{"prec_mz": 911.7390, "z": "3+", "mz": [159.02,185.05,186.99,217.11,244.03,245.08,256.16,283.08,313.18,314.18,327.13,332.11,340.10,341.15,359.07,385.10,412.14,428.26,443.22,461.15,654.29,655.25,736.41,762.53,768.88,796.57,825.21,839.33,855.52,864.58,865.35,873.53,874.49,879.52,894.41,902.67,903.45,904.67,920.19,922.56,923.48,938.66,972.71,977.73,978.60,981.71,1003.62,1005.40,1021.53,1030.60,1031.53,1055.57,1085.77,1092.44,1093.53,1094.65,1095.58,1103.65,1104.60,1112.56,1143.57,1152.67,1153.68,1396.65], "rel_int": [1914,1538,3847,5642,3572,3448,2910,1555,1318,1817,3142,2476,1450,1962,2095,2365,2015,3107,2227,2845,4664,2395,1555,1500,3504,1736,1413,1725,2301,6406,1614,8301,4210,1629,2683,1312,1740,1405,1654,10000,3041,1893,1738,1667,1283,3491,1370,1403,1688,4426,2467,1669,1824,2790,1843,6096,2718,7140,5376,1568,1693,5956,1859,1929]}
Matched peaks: 256.16 (y2 +TK(+8)); 327.13 (y3 +A); 428.26 (y4 +T); 654.29 (y6 +PE); 1005.40 (y9 +PSS(ph)); 922.56 (y17 2+); 1030.60 (y19 2+ +SE); 1152.67 (y21 2+ +PF); 768.88 (y21 3+); 186.99 (b2 +GE); 244.03 (b3 +G); 359.07 (b4 +D); 796.57 (y15-H3PO4 2+); 981.71 (y19-H3PO4 2+); 1021.53 (y19-H2O 2+); 1143.57 (y21-H2O 2+); 341.15 (b4-H2O); 412.14 (b5-H2O); 159.02 (a2); 873.53 (y17-H3PO4 2+ or y16 2+); 1103.65 (y21-H3PO4 2+ or y20 2+); 655.25 (y6 iso1)
Peptide: GEGDAPFSEPGTTSTQR(+10)PSS(ph)PETATK(+8)
ID confidence: probable
Close rivals: GEGDAPFSEPGTTSTQR(+10)PS(ph)SPETATK(+8) - outside chance
The site of the modification is ambiguous.
Modified residues: a heavy SILAC label on R17, phosphorylation on S20 and a heavy SILAC label on K26; Molecular formula: C97[13C]12H172N25[15N]6O48P; Monoisotopic mass: 2732.1933 Da; Explained intensity: 45%; Bond coverage: 11 of 25; Source protein: Serine/arginine repetitive matrix protein 2 (SRRM2, Q9UQ35); Species: Homo sapiens; Observed mass: 2732.195 Da; Residues whose order the peaks leave open: G1-E2, P6-F7, S8-E9, P10-R17, P18-S20, P21-E22, T25-K26

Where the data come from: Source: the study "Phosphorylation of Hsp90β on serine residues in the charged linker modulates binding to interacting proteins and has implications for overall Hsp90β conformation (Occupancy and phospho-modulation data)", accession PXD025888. The material is from Homo sapiens. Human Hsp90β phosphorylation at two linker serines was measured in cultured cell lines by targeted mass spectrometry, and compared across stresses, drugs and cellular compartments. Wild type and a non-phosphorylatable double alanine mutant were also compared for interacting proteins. Spectrometer: Orbitrap Fusion. The fragment scans are low resolution (about ±0.5 m/z).